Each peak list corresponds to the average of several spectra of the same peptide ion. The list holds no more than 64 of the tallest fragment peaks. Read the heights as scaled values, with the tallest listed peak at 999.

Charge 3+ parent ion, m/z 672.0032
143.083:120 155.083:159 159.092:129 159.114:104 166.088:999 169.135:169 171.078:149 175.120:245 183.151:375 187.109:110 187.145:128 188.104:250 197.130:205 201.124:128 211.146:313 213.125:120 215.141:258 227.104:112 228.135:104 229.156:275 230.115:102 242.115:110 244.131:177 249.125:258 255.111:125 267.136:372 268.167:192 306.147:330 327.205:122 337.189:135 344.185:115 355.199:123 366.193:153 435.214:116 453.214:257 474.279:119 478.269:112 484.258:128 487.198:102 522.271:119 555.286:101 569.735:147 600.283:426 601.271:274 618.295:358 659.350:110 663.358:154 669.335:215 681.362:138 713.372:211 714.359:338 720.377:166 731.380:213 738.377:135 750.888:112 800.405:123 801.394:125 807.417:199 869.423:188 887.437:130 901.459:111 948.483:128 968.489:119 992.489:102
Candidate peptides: {"NTGMTLLSSVGGASGPLFGTF": "probable, 90%"}
Modified residues: none; Molecular formula: C89H140N22O29S; Theoretical neutral mass: 2012.9877 Da; Backbone bonds with an ion: 5 of 20; From protein: PEP-dependent dihydroxyacetone kinase, ADP-binding subunit DhaL (dhaL, P76014); Protein positions: 67-87; Order taken from the database: N1-L6, S8-G15, P16-G19
Matched peaks: 155.083 is internal GP | 159.114 is internal SV-CO | 166.088 is y1 | 183.151 is internal PL-CO | 187.109 is internal SV | 187.145 is internal TL-CO | 188.104 is a2 | 197.130 is internal TL-H2O | 201.124 is internal LS | 211.146 is internal PL | 215.141 is internal TL | 242.115 is internal SGP | 244.131 is internal SVG | 249.125 is y2-H2O | 255.111 is b3-H2O | 267.136 is y2 | 268.167 is internal GPL | 306.147 is y3-H2O | 355.199 is internal SGPL | 453.214 is y4-H2O | 487.198 is b5-H2O | 600.283 is b6-H2O | 601.271 is b6-NH3 | 618.295 is b6 | 663.358 is y6-H2O | 681.362 is y6 | 713.372 is b7-H2O | 714.359 is b7-NH3 | 720.377 is y7-H2O | 731.380 is b7 | 800.405 is b8-H2O | 801.394 is b8-NH3 | 887.437 is b9-H2O | 992.489 is y11-H2O

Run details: Derived from Escherichia coli. The spectra were recorded with HCD fragmentation.